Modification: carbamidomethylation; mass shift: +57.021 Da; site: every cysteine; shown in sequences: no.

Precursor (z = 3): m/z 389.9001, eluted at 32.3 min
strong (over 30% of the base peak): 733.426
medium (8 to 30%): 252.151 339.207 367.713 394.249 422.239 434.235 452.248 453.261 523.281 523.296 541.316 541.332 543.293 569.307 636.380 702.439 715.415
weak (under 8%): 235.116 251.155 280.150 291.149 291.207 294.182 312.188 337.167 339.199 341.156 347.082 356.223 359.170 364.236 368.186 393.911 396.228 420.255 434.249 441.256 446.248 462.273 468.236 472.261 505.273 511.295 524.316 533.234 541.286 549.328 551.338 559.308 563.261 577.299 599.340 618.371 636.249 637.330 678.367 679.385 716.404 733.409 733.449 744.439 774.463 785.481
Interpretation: AIIHPIAGTFK
Assignment confidence: 99%
Close rivals: nothing close
Mods: none; Chemical formula: C56H90N14O13; Error: -2.3 ppm; Neutral mass: 1166.678 Da; Order not shown by the fragments: A1-H4, G8-T9
Labelled peaks: 294.182 y2, 364.236 IIH internal, 434.235 y4-H2O, 452.248 y4, 505.273 y5-H2O, 511.295 b10++, 523.281 y5, 618.371 y6-H2O, 636.380 y6, 715.415 y7-H2O, 716.404 y7-NH3, 733.426 y7

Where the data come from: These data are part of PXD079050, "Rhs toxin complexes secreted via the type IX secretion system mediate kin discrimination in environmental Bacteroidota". The sample analysed here came from Chryseobacterium nematophagum. Recorded for this sample: material: culture supernatant (secreted proteins); time: overnight culture; extract: TCA precipitation. Enzymatic digestion was performed using trypsin. For these measurements the instrument was timsTOF HT.